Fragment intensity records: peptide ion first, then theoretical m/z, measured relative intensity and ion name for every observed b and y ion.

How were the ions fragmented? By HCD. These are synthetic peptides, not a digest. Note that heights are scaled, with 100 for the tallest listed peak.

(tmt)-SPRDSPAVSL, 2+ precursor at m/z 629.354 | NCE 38
132.10[16.0%] <y1>
219.13[52.0%] <y2>
317.20[23.0%] <b1>
318.20[6.0%] <y3>
386.71[16.0%] <b5 2+>
435.24[4.0%] <b6 2+>
470.76[71.0%] <b7 2+>
471.26[34.0%] <y9 2+>
486.29[5.0%] <y5>
520.29[56.0%] <b8 2+>
563.81[45.0%] <b9 2+>
570.36[2.0%] <b3>
573.32[100.0%] <y6>
685.38[18.0%] <b4>
772.42[4.0%] <b5>
940.50[25.0%] <b7>
941.51[25.0%] <y9>
1039.57[9.0%] <b8>
1126.61[2.0%] <b9>

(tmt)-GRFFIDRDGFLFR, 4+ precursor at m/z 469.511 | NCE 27
175.12[45.5%] <y1>
218.14[9.1%] <y3 2+>
222.15[45.5%] <b2 2+>
322.19[45.5%] <y2>
374.55[27.3%] <b7 3+>
412.89[81.8%] <b8 3+>
431.90[18.2%] <b9 3+>
435.27[81.8%] <y3>
455.75[100.0%] <y7 2+>
480.92[18.2%] <b10 3+>
483.27[90.9%] <b6 2+>
513.26[54.5%] <y8 2+>
518.62[63.6%] <b11 3+>
567.64[81.8%] <b12 3+>
569.80[90.9%] <y9 2+>
582.34[18.2%] <y4>
643.34[45.5%] <y10 2+>
716.87[36.4%] <y11 2+>
754.39[9.1%] <y6>

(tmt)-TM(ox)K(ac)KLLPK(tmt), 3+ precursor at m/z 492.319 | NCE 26
237.17[2.0%] <y2 2+>
376.28[4.0%] <y1>
388.73[24.0%] <b4 2+>
445.27[39.0%] <b5 2+>
473.33[100.0%] <y2>
501.81[21.0%] <b6 2+>
586.41[6.0%] <y3>
699.50[2.0%] <y4>

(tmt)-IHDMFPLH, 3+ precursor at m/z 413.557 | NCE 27
156.08[85.0%] <y1>
240.66[36.0%] <b2 2+>
257.14[2.0%] <y4 2+>
269.16[8.0%] <y2>
298.17[100.0%] <b3 2+>
343.25[27.0%] <b1>
363.69[40.0%] <b4 2+>
366.21[40.0%] <y3>
437.23[34.0%] <b5 2+>
448.71[2.0%] <y7 2+>
480.31[17.0%] <b2>
485.75[8.0%] <b6 2+>
513.28[22.0%] <y4>
542.30[2.0%] <b7 2+>
595.34[25.0%] <b3>
644.32[5.0%] <y5>
726.38[14.0%] <b4>
759.35[7.0%] <y6>
873.45[21.0%] <b5>

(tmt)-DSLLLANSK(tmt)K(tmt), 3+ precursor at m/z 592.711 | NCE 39
345.20[75.8%] <b1>
367.27[12.1%] <y2 2+>
376.28[63.6%] <y1>
410.79[24.2%] <y3 2+>
432.23[54.5%] <b2>
467.81[30.3%] <y4 2+>
503.33[45.5%] <y5 2+>
545.31[93.9%] <b3>
559.87[48.5%] <y6 2+>
616.41[42.4%] <y7 2+>
658.40[100.0%] <b4>
672.95[18.2%] <y8 2+>
700.93[18.2%] <b9 2+>
716.47[48.5%] <y9 2+>
733.53[6.1%] <y2>
771.48[48.5%] <b5>
820.57[12.1%] <y3>
842.52[21.2%] <b6>
934.61[15.1%] <y4>
956.56[6.1%] <b7>
1005.65[24.2%] <y5>
1043.59[3.0%] <b8>
1118.73[12.1%] <y6>
1231.81[3.0%] <y7>

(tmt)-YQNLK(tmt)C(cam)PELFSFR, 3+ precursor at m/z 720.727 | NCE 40
175.12[100.0%] <y1>
322.19[9.0%] <y2>
393.23[34.0%] <b1>
409.22[12.0%] <y3>
521.29[27.0%] <b2>
553.34[42.0%] <b5 2+>
556.29[14.0%] <y4>
633.36[29.0%] <b6 2+>
635.34[37.0%] <b3>
669.37[37.0%] <y5>
706.88[8.0%] <y9 2+>
746.41[58.0%] <b8 2+>
748.42[21.0%] <b4>
763.42[6.0%] <y10 2+>
798.41[6.0%] <y6>
802.95[17.0%] <b9 2+>
820.45[10.0%] <y11 2+>
876.48[16.0%] <b10 2+>
884.47[11.0%] <y12 2+>
895.47[49.0%] <y7>
1055.50[32.0%] <y8>
1265.71[3.0%] <b6>
1412.76[5.0%] <y9>
1639.88[3.0%] <y11>

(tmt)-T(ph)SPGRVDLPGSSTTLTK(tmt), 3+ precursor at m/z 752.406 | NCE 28
376.28[22.0%] <y1>
404.70[11.0%] <b5 2+>
411.18[28.0%] <b1>
454.23[5.0%] <b6 2+>
477.32[33.0%] <y2>
498.22[10.0%] <b2>
511.75[100.0%] <b7 2+>
560.82[22.0%] <y9 2+>
568.29[45.0%] <b8 2+>
590.41[17.0%] <y3>
616.82[3.0%] <b9 2+>
645.33[4.0%] <b10 2+>
688.84[5.0%] <b11 2+>
691.46[20.0%] <y4>
792.50[9.0%] <y5>
830.98[5.0%] <y14 2+>
879.50[30.0%] <y15 2+>
889.95[3.0%] <b15 2+>
923.02[43.0%] <y16 2+>
966.57[4.0%] <y7>
1023.59[6.0%] <y8>
1120.64[33.0%] <y9>
1135.57[3.0%] <b8>
1233.73[30.0%] <y10>
1348.75[4.0%] <y11>

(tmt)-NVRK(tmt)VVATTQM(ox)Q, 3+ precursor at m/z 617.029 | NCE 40
147.08[85.0%] <y1>
294.11[36.0%] <y2>
344.21[9.0%] <b1>
443.28[8.0%] <b2>
478.82[9.0%] <b4 2+>
528.36[16.0%] <b5 2+>
577.89[47.0%] <b6 2+>
613.41[56.0%] <b7 2+>
663.93[71.0%] <b8 2+>
714.46[91.0%] <b9 2+>
778.49[100.0%] <b10 2+>

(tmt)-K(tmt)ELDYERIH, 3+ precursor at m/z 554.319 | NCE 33
156.08[100.0%] <y1>
269.16[6.0%] <y2>
294.22[4.0%] <b1 2+>
358.74[15.0%] <b2 2+>
415.28[5.0%] <b3 2+>
425.26[4.0%] <y3>
472.79[46.0%] <b4 2+>
618.85[13.0%] <b6 2+>
696.90[5.0%] <b7 2+>
717.37[16.0%] <y5>
832.39[4.0%] <y6>
945.48[3.0%] <y7>
1074.52[2.0%] <y8>

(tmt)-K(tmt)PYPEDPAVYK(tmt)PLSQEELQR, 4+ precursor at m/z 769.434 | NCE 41
175.12[28.0%] <y1>
294.22[22.0%] <b1 2+>
303.18[4.0%] <y2>
342.74[8.0%] <b2 2+>
416.26[13.0%] <y3>
424.28[34.0%] <b3 2+>
472.80[2.0%] <b4 2+>
537.32[17.0%] <b5 2+>
545.30[13.0%] <y4>
587.43[42.0%] <b1>
594.84[100.0%] <b6 2+>
643.36[11.0%] <b7 2+>
659.39[8.0%] <b11 3+>
674.35[4.0%] <y5>
678.88[24.0%] <b8 2+>
684.48[2.0%] <b2>
728.42[7.0%] <b9 2+>
728.92[12.0%] <y10 2+>
729.43[6.0%] <b13 3+>
802.41[5.0%] <y6>
809.95[2.0%] <b10 2+>
810.45[13.0%] <y11 2+>
844.14[1.0%] <b16 3+>
847.54[9.0%] <b3>
859.99[7.0%] <y12 2+>
889.44[14.0%] <y7>
895.50[5.0%] <y13 2+>
944.03[34.0%] <y14 2+>
988.58[2.0%] <b11 2+>
1001.54[2.0%] <y15 2+>
1002.52[6.0%] <y8>
1073.64[2.0%] <b5>
1099.57[61.0%] <y9>
1114.59[5.0%] <y17 2+>
1188.67[9.0%] <b6>
1244.65[1.0%] <y19 2+>
1356.76[2.0%] <b8>
1455.82[1.0%] <b9>
1456.83[4.0%] <y10>
1619.90[4.0%] <y11>
1887.05[2.0%] <y14>

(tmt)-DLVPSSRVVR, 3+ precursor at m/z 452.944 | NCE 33
175.12[44.0%] <y1>
265.18[5.0%] <y4 2+>
274.19[3.0%] <y2>
308.70[8.0%] <y5 2+>
345.20[31.0%] <b1>
373.26[11.0%] <y3>
400.74[29.0%] <y7 2+>
450.27[9.0%] <y8 2+>
458.28[100.0%] <b2>
492.79[22.0%] <b7 2+>
506.82[57.0%] <y9 2+>
529.36[8.0%] <y4>
542.32[11.0%] <b8 2+>
557.35[60.0%] <b3>
591.86[23.0%] <b9 2+>
703.42[1.0%] <y6>
800.47[9.0%] <y7>

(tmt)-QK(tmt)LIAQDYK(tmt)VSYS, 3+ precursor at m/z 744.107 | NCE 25
269.11[5.3%] <y2>
358.25[7.9%] <b2 2+>
414.79[23.7%] <b3 2+>
455.21[2.6%] <y4>
471.33[77.6%] <b4 2+>
506.85[36.9%] <b5 2+>
570.88[26.3%] <b6 2+>
628.39[100.0%] <b7 2+>
709.92[13.2%] <b8 2+>
812.47[6.6%] <y5>
888.55[6.6%] <b9 2+>
937.05[2.6%] <y12 2+>
938.09[5.3%] <b10 2+>
975.53[23.7%] <y6>
981.60[1.3%] <b11 2+>
1090.56[5.3%] <y7>
1218.62[6.6%] <y8>
1289.66[7.9%] <y9>